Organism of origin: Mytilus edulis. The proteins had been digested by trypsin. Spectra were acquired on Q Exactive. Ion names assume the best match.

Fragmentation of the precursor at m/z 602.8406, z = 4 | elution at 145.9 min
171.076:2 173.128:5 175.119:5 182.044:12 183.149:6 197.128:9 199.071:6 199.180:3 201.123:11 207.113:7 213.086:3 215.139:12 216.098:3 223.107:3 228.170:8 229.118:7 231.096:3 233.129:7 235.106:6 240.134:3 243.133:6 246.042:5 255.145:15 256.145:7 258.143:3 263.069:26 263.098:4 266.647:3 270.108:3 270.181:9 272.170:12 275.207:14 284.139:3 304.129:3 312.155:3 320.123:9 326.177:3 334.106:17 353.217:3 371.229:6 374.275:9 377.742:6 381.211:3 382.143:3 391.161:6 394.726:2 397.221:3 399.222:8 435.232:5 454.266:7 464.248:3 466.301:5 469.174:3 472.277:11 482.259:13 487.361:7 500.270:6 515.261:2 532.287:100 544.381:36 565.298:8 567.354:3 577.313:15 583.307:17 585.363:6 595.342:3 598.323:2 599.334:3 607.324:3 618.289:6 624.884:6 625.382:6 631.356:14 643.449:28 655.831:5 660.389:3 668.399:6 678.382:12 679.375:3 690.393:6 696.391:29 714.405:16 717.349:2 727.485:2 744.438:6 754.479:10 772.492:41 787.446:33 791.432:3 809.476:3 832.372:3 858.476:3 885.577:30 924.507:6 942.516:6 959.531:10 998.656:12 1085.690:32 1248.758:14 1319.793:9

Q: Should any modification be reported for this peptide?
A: Yes, record oxidation on M9.

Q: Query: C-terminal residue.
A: That is lysine (K).

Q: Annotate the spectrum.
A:
  275.207 y2 +KK
  374.275 y3 +V
  487.361 y4 +L
  544.381 y5 +G
  643.449 y6 +V
  772.492 y7 +E
  885.577 y8 +I
  998.656 y9 +L
  1085.690 y10 +S
  1248.758 y11 +Y
  624.884 y11^2
  1319.793 y12 +A
  791.432 y14^2 +DM[Oxidation]
  243.133 b2 +EI
  371.229 b3 +K
  500.270 b4 +E
  714.405 b6 +TL
  942.516 b8 +ID
  754.479 y7-18
  377.742 y7-18^2
  353.217 b3-18
  482.259 b4-18
  583.307 b5-18
  696.391 b6-18
  809.476 b7-18
  924.507 b8-18
  215.139 a2
  472.277 a4
  173.128 internal-SL-28
  201.123 internal-SL
  207.113 internal-AY-28
  213.086 internal-ET-18
  228.170 internal-VK
  229.118 internal-ID
  231.096 internal-ET
  235.106 internal-AY
  240.134 internal-KE-18
  258.143 internal-KE
  263.069 internal-DM[Oxidation]
  270.181 internal-VGL
  334.106 internal-DM[Oxidation]A
  382.143 internal-M[Oxidation]AY
  399.222 internal-IEVG
  469.174 internal-M[Oxidation]AYS
  625.382 y11^2 iso1

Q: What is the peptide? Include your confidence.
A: EIKETLIDM[Oxidation]AYSLIEVGLVKK [0.99]

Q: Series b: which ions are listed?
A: b2, b3, b4, b6 and b8.